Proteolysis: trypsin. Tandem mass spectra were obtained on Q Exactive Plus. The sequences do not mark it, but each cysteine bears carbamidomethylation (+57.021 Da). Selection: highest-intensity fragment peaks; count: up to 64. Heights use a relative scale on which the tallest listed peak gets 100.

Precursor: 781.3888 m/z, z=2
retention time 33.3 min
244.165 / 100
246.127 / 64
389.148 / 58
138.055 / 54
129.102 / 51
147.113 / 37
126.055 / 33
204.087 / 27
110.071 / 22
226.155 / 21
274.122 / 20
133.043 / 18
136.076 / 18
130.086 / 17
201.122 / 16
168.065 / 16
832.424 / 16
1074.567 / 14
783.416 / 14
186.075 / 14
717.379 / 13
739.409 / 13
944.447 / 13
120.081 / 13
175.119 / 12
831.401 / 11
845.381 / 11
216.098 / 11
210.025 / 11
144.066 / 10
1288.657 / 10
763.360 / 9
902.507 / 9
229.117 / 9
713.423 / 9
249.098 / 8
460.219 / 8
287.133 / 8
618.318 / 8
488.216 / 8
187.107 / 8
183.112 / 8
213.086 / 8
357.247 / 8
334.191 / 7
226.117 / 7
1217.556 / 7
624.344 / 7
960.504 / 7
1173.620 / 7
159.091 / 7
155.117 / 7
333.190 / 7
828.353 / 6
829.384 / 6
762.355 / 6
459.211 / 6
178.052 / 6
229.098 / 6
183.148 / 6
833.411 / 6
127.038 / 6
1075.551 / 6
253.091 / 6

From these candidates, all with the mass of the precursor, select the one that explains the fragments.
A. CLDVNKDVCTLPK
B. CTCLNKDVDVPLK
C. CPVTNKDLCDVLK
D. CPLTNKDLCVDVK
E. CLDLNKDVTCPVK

A - CLDVNKDVCTLPK.

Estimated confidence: 99%
Peak annotations: y1 at 147.113, y2 at 244.165, y3 at 357.247, y5 at 618.318, y7 at 832.424, y8 at 960.504, y9 at 1074.567, y10 at 1173.620, y11 at 1288.657, b2 at 274.122, b3 at 389.148, b4 at 488.216, b7 at 845.381, b8 at 944.447, y1-18 at 129.102, y1-17 at 130.086, y2-18 at 226.155, b7-17 at 828.353, a1 at 133.043, a2 at 246.127, a4 at 460.219, int LD-28 at 201.122, int LD at 229.117